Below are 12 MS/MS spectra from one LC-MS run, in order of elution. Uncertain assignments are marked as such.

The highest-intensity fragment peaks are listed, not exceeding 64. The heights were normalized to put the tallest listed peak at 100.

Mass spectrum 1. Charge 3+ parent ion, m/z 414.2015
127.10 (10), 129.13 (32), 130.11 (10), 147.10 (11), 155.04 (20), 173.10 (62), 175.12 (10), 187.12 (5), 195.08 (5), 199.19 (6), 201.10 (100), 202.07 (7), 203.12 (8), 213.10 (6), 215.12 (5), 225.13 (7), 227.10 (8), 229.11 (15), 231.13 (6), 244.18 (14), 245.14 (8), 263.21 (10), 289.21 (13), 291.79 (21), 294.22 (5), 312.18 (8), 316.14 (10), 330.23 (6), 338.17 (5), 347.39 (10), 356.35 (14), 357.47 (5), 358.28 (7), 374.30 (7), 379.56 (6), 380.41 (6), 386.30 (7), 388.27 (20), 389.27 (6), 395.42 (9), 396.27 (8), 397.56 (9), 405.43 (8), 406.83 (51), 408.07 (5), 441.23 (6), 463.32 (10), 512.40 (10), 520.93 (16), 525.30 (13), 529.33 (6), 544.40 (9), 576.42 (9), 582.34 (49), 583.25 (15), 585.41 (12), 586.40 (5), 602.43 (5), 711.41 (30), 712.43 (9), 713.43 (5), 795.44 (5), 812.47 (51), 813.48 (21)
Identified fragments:
175.12  y1
289.21  y2
388.27  y3
525.30  y4
263.21  y4++
582.34  y5
291.79  y5++
711.41  y6
356.35  y6++
812.47  y7
406.83  y7++
463.32  y8++
520.93  y9++
585.41  y10++
201.10  b2
316.14  b3
330.23  b6++
795.44  y7-NH3
576.42  y10-H2O++
173.10  a2
389.27  y3 isotope
583.25  y5 isotope
712.43  y6 isotope
813.48  y7 isotope
Best candidate: AEDITEGHVNR
Probability: 99%
Monoisotopic mass: 1239.5844 Da; Mass error: -1.4 ppm; Neutral mass: 1239.583 Da

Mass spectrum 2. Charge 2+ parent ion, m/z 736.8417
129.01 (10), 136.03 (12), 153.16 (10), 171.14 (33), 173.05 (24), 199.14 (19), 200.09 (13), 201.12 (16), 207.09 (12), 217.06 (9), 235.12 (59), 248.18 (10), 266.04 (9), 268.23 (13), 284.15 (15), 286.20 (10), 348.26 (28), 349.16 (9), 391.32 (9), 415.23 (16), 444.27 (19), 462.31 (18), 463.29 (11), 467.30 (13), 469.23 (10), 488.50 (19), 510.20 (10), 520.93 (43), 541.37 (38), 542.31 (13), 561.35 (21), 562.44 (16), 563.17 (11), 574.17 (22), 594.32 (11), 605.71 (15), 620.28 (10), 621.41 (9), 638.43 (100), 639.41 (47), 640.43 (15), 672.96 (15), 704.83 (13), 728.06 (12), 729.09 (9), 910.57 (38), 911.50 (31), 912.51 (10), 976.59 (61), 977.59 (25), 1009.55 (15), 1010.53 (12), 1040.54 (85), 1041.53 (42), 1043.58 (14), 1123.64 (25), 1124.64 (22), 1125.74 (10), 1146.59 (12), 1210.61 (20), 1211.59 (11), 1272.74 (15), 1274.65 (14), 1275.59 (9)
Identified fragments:
467.30  y3
1040.54  y8
520.93  y8++
594.32  y9++
1274.65  y10
199.14  b2
286.20  b3
268.23  b3-H2O
415.23  b4-H2O
171.14  a2
728.06  p-H2O++
136.03  immonium Y
1041.53  y8 isotope
1275.59  y10 isotope
Best candidate: VVSM(ox)PSM(ox)ELYER
Probability: 90%
Monoisotopic mass: 1471.6687 Da; Mass error: +0.1 ppm; Neutral mass: 1471.669 Da

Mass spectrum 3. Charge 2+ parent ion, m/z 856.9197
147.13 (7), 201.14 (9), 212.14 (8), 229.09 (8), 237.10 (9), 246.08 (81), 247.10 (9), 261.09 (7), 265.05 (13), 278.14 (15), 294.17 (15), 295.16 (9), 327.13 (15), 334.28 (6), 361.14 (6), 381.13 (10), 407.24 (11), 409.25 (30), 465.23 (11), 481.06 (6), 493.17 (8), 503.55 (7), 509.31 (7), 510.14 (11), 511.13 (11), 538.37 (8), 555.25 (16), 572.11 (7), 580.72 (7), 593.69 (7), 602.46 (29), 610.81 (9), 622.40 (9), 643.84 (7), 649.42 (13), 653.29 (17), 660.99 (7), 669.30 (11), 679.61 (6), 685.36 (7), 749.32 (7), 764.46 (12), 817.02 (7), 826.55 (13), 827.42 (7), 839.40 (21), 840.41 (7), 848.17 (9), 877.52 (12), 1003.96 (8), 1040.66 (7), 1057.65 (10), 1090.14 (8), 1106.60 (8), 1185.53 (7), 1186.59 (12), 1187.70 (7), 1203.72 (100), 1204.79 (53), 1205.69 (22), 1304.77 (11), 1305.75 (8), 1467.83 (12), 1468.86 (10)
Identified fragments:
147.13  y1
294.17  y2
649.42  y5
764.46  y6
877.52  y7
1106.60  y9
1203.72  y10
602.46  y10++
1304.77  y11
1467.83  y12
246.08  b2
409.25  b3
510.14  b4
1185.53  y10-H2O
1186.59  y10-NH3
643.84  y11-H2O++
229.09  b2-NH3
493.17  b4-NH3
381.13  a3
848.17  p-H2O++
1187.70  y10-NH3 isotope
1204.79  y10 isotope
1305.75  y11 isotope
1468.86  y12 isotope
Best candidate: MNYTPNDLDNIKFK
Probability: 99%
Monoisotopic mass: 1711.8240 Da; Mass error: +0.5 ppm; Neutral mass: 1711.825 Da

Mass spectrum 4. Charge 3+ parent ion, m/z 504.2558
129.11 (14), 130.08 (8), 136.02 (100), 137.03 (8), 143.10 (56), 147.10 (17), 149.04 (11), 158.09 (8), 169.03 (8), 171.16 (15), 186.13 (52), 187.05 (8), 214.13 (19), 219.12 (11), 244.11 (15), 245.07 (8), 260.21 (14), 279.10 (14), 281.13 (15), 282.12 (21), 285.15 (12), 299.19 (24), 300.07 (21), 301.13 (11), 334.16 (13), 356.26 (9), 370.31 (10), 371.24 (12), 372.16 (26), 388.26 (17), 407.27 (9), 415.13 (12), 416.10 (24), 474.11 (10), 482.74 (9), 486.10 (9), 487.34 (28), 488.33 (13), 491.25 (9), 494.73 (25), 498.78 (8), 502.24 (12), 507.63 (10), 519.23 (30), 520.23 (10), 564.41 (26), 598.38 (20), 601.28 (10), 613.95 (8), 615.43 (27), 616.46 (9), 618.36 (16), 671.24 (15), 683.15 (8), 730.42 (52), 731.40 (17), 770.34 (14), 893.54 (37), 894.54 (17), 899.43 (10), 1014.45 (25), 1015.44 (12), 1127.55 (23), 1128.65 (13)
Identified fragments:
147.10  y1
260.21  y2
388.26  y3
487.34  y4
615.43  y5
730.42  y6
893.54  y7
186.13  b2
372.16  b4
519.23  b5
618.36  b6
683.15  b12++
129.11  y1-H2O
371.24  y3-NH3
598.38  y5-NH3
169.03  b2-NH3
502.24  b5-NH3
158.09  a2
491.25  a5
136.02  immonium Y
520.23  b5 isotope
616.46  y5 isotope
731.40  y6 isotope
894.54  y7 isotope
Best candidate: NADAFVYDQVQIK
Probability: 99%
Monoisotopic mass: 1509.7464 Da; Mass error: -0.5 ppm; Neutral mass: 1509.746 Da

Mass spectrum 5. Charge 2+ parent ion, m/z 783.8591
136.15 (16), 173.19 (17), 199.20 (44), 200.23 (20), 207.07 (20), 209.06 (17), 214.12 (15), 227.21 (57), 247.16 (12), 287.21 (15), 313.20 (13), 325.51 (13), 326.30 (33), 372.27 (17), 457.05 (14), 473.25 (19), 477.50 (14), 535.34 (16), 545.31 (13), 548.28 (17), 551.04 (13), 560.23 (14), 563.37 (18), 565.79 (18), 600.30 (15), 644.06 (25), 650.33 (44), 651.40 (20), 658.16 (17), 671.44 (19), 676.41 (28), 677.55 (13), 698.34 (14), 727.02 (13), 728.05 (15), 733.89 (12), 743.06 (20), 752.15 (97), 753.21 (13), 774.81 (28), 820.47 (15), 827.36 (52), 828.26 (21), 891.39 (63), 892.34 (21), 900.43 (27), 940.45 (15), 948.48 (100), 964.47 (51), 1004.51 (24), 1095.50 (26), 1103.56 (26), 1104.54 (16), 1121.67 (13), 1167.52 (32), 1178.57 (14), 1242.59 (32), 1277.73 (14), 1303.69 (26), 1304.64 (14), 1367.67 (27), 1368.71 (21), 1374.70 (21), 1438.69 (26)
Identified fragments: no ion series assigned
Best candidate: unknown
Neutral mass: 1565.704 Da

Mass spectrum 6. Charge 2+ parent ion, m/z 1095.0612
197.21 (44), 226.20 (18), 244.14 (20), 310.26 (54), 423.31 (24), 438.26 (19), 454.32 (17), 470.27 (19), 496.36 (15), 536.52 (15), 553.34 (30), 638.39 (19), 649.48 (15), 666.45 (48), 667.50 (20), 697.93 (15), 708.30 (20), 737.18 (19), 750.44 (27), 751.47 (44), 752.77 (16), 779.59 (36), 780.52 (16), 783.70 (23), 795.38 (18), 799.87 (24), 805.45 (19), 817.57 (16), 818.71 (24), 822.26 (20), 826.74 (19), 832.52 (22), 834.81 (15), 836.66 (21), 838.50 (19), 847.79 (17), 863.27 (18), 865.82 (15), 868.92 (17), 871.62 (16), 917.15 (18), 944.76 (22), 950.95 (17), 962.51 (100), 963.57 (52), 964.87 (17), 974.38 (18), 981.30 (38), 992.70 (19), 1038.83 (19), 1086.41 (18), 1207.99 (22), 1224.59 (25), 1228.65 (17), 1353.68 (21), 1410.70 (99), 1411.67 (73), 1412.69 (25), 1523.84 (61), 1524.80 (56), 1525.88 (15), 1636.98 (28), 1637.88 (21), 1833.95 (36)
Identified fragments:
750.44  y7
962.51  y9
1224.59  y11
1353.68  y12
1410.70  y13
1523.84  y14
1636.98  y15
917.15  y17++
981.30  y18++
1038.83  y19++
454.32  b4
553.34  b5
666.45  b6
779.59  b7
836.66  b8
638.39  a6
751.47  a7
649.48  b6-NH3 or y6
1086.41  p-H2O++
667.50  b6 isotope
780.52  b7 isotope
963.57  y9 isotope
1411.67  y13 isotope
1524.80  y14 isotope
1637.88  y15 isotope
Best candidate: LDKPVIIGEMMPDTQSSSLK
Probability: 99%
Monoisotopic mass: 2188.1119 Da; Mass error: -1.9 ppm; Neutral mass: 2188.108 Da

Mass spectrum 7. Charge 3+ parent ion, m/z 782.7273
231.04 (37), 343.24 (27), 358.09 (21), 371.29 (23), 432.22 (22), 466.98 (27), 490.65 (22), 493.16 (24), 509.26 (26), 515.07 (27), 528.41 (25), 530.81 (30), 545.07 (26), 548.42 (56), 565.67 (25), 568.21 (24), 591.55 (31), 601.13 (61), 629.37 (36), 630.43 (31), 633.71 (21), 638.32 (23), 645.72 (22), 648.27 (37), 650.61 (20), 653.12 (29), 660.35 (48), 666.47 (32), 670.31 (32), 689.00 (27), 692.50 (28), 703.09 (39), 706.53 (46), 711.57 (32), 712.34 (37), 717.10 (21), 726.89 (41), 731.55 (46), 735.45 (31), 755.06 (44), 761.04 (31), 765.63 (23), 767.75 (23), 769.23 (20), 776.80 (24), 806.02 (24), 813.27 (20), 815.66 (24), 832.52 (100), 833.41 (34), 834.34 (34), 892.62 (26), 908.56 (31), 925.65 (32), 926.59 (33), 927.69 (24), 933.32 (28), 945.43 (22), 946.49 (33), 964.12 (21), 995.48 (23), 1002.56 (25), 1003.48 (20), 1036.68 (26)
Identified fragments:
432.22  y4
660.35  y6
731.55  y7
832.52  y8
945.43  y9
1002.56  y10
711.57  y15++
601.13  b13++
629.37  b14++
908.56  b20++
692.50  b16-H2O++
833.41  y8 isotope
Best candidate: AAIQNGIDAAFGAGSGITAEVNNGK
Probability: 90%
Monoisotopic mass: 2345.1612 Da; Mass error: -0.5 ppm; Neutral mass: 2345.160 Da

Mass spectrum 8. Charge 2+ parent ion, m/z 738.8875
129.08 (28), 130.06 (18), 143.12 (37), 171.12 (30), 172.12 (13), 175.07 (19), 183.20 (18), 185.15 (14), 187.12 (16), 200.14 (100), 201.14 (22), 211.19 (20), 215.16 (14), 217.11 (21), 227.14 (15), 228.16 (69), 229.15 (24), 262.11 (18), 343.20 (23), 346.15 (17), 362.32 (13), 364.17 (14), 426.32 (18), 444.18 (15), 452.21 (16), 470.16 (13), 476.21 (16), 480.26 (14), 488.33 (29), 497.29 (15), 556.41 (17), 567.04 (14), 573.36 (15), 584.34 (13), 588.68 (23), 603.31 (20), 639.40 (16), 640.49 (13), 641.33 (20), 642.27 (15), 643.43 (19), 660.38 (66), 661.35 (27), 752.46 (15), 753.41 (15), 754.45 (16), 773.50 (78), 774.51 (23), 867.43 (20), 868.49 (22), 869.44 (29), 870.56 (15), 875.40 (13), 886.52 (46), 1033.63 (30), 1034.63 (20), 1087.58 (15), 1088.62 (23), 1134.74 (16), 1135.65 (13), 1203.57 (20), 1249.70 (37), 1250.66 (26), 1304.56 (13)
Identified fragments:
488.33  y4
603.31  y5
660.38  y6
773.50  y7
886.52  y8
1033.63  y9
1134.74  y10
1249.70  y11
228.16  b2
343.20  b3
444.18  b4
129.08  y1-H2O
868.49  y8-H2O
211.19  b2-NH3
426.32  b4-H2O
573.36  b5-H2O
200.14  a2
661.35  y6 isotope
774.51  y7 isotope
1034.63  y9 isotope
1135.65  y10 isotope
1250.66  y11 isotope
Best candidate: NLDTFLLGDNNLK
Probability: 99%
Monoisotopic mass: 1475.7620 Da; Mass error: -1.1 ppm; Neutral mass: 1475.760 Da

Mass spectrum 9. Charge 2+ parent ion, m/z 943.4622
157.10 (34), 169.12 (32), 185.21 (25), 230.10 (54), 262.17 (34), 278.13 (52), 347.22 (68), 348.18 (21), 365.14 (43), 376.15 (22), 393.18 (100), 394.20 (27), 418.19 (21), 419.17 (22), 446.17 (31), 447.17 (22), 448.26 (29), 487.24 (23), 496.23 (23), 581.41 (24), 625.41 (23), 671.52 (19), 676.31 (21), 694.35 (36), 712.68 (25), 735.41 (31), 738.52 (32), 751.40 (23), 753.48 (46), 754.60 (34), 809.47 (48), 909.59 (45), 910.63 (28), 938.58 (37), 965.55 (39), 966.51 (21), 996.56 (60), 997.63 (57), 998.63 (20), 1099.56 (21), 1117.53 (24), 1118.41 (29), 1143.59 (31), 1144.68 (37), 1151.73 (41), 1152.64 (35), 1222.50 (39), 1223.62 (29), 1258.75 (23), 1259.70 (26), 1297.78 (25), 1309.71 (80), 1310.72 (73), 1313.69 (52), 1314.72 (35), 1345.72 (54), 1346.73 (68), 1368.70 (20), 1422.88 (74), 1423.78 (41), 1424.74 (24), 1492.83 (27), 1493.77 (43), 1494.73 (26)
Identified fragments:
448.26  y4
965.55  y9
1151.73  y10
1222.50  y11
1309.71  y12
1422.88  y13
278.13  b2
365.14  b3
347.22  b3-H2O
446.17  b4-H2O
735.41  y7 or b7
966.51  y9 isotope
1152.64  y10 isotope
1223.62  y11 isotope
1310.72  y12 isotope
1423.78  y13 isotope
Best candidate: YNSVISAWTETGESITK
Probability: 99%
Monoisotopic mass: 1884.9105 Da; Mass error: -0.4 ppm; Neutral mass: 1884.910 Da

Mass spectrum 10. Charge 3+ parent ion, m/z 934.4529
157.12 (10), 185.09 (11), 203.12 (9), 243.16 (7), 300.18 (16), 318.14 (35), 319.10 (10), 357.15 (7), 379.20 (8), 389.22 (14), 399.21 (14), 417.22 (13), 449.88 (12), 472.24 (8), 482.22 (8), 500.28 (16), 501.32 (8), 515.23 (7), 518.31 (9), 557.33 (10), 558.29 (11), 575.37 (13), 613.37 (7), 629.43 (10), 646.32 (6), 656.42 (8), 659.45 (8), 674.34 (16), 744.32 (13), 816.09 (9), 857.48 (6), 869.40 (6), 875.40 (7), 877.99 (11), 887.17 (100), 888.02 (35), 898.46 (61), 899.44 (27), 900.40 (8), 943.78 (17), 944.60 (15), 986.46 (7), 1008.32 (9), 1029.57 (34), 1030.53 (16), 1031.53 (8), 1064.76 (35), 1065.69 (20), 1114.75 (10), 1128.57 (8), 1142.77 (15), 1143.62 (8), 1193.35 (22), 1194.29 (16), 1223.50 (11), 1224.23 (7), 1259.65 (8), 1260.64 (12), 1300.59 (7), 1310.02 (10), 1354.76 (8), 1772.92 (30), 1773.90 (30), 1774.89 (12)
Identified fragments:
379.20  y3
629.43  y5
744.32  y6
898.46  y8
449.88  y8++
1128.57  y10
1259.65  y11
1008.32  y18++
1064.76  y19++
1142.77  y21++
1193.35  y22++
1300.59  y24++
203.12  b2
318.14  b3
417.22  b4
518.31  b5
575.37  b6
674.34  b7
185.09  b2-H2O
300.18  b3-H2O
399.21  b4-H2O
500.28  b5-H2O
557.33  b6-H2O
558.29  b6-NH3
656.42  b7-H2O
389.22  a4
646.32  a7
877.99  b17-H2O++ or y16-H2O++
887.17  y16++ or b17++
943.78  y17++ or b18-H2O++
1772.92  b17 or y16
899.44  y8 isotope
Best candidate: TTDVTGVIEIPEGTEMVMPGDHITMK
Probability: 99%
Monoisotopic mass: 2800.3333 Da; Mass error: +1.3 ppm; Neutral mass: 2800.337 Da

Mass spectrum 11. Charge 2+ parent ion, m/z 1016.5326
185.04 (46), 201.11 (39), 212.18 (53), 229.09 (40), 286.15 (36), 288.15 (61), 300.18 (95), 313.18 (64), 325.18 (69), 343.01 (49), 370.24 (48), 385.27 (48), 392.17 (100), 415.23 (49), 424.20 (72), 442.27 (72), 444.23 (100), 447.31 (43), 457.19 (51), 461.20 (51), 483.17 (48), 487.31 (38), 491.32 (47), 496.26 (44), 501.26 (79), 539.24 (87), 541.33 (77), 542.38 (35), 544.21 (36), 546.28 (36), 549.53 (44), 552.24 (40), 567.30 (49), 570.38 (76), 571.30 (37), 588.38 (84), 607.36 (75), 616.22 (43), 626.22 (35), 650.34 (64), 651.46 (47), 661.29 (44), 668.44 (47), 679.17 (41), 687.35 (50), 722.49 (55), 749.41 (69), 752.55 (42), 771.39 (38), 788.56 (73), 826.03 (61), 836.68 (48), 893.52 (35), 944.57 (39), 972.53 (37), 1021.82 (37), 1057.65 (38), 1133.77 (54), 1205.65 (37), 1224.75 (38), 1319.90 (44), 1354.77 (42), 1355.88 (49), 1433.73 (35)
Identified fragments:
607.36  y5
722.49  y6
1133.77  y10
1319.90  y12
1433.73  y13
185.04  b2
300.18  b3
Best candidate: LADLDANGEINAIDFSLLK
Probability: 90%
Monoisotopic mass: 2031.0524 Da; Mass error: -0.9 ppm; Neutral mass: 2031.051 Da

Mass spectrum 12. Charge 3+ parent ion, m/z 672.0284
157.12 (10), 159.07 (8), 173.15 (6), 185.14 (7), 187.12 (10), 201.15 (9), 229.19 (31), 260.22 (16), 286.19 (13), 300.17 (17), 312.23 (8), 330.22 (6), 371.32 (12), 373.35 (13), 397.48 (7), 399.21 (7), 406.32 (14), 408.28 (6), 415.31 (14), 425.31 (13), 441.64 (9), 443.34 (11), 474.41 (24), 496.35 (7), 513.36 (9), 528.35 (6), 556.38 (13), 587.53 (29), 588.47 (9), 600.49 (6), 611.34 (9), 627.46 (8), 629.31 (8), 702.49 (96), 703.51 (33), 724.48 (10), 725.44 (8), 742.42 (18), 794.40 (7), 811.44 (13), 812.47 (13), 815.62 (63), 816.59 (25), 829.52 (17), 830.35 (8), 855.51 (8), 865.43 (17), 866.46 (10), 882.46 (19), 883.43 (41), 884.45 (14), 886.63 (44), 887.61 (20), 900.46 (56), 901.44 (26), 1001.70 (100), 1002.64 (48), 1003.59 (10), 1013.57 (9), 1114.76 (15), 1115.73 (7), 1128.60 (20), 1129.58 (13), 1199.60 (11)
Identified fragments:
260.22  y2
373.35  y3
474.41  y4
587.53  y5
702.49  y6
815.62  y7
408.28  y7++
886.63  y8
1001.70  y9
1114.76  y10
865.43  y16++
286.19  b3
399.21  b4
513.36  b5
627.46  b6
742.42  b7
829.52  b8
900.46  b9
1013.57  b10
1128.60  b11
1199.60  b12
600.49  b12++
496.35  b5-NH3
724.48  b7-H2O
811.44  b8-H2O
882.46  b9-H2O
371.32  a4
812.47  b16-H2O++ or b8-NH3
588.47  y5 isotope
703.51  y6 isotope
816.59  y7 isotope
830.35  b8 isotope
887.61  y8 isotope
901.44  b9 isotope
1002.64  y9 isotope
1115.73  y10 isotope
1129.58  b11 isotope
Best candidate: LGDLNNDSAIDALDLTLLK
Probability: 99%
Monoisotopic mass: 2013.0630 Da; Mass error: +0.2 ppm; Neutral mass: 2013.063 Da

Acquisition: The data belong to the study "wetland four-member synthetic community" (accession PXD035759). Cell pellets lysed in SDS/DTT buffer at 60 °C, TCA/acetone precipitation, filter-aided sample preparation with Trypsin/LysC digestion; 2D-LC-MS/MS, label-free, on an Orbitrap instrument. Recorded for this sample: organism: Ruminiclostridium cellulolyticum + Desulfovibrio vulgaris + Methanospirillum hungatei + Methanosaeta concilii; strain: H10 + Hildenborough + JF-1 + GP6; material: cells (quad-culture cell pellet); medium: modified VM medium with 10 g/L cellulose. Proteolytic enzyme: trypsin. Data were collected with HCD fragmentation on LTQ Orbitrap Elite. Expect fragment mass errors of up to 0.5 m/z.